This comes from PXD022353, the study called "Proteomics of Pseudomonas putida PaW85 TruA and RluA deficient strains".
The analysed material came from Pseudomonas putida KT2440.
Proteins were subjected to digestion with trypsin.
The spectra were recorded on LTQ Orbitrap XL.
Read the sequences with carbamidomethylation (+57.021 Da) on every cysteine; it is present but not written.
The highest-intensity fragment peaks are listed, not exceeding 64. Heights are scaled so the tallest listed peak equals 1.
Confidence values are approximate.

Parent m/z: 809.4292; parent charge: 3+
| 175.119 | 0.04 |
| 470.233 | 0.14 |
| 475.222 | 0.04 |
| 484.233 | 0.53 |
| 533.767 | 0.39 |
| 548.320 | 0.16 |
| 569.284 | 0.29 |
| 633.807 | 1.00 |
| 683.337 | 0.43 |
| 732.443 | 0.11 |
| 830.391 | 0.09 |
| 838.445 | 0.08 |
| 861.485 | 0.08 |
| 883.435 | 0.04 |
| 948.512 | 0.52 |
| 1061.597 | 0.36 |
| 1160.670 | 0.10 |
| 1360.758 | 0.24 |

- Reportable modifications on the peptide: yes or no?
  No, there is none to report.

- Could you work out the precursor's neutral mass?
  The value is 2425.266 Da, the product of (m/z − 1.00728) and 3.

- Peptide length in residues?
  The peptide is 22 residues long.

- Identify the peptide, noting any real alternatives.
  TLDRDAASHVAEVLSEALPYIR (confident, 99%)

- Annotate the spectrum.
    633.81 b12++
  484.23 b9++
  948.51 y8
  683.34 b13++
  533.77 b10++
  1061.60 y9
  569.28 b11++
  1360.76 y12
  548.32 y4
  732.44 y6
  1160.67 y10
  830.39 b8
  861.49 y7
  175.12 y1
  883.44 b17++
  475.22 b9-H2O++

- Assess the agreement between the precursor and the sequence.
  The m/z calculates to 809.4273, so the error is +2.3 ppm.